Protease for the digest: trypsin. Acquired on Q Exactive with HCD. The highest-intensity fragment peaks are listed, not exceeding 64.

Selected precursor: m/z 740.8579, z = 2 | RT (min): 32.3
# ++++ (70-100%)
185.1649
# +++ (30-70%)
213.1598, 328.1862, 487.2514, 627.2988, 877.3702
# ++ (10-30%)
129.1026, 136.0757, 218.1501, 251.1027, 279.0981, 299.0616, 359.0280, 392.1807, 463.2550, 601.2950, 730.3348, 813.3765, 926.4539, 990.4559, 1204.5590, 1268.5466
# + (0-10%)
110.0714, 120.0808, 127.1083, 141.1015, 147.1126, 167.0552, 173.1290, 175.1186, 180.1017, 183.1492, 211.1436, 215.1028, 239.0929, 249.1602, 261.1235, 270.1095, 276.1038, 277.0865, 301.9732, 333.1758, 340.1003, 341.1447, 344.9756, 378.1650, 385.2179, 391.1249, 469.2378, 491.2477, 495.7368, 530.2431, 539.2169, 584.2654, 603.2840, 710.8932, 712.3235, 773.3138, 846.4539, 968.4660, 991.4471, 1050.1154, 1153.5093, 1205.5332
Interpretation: LVDYLM[+15.9949]ENPGDAK
Assignment confidence: 0.99
Calculated mass: 1479.6915 Da
Explained intensity: 74%
Order not shown by the fragments: L1-V2, P9-G10
Fragment annotation: 129.1026 [y1-H2O], 136.0757 [imm Y], 147.1126 [y1], 185.1649 [a2], 213.1598 [b2], 215.1028 [internal VD], 218.1501 [y2], 251.1027 [internal DY-CO], 270.1095 [internal PGD], 277.0865 [internal M[+15.9949]E], 279.0981 [internal DY], 328.1862 [b3], 333.1758 [y3], 341.1447 [internal ENP], 378.1650 [internal VDY], 391.1249 [internal M[+15.9949]EN], 392.1807 [internal DYL], 463.2550 [a4], 469.2378 [y5-H2O], 487.2514 [y5], 491.2477 [b4], 495.7368 [y9++], 539.2169 [internal DYLM[+15.9949]], 584.2654 [y6-NH3], 601.2950 [y6], 712.3235 [y7-H2O], 730.3348 [y7], 813.3765 [y8-CH4SO], 877.3702 [y8], 926.4539 [y9-CH4SO], 990.4559 [y9], 1153.5093 [y10], 1268.5466 [y11]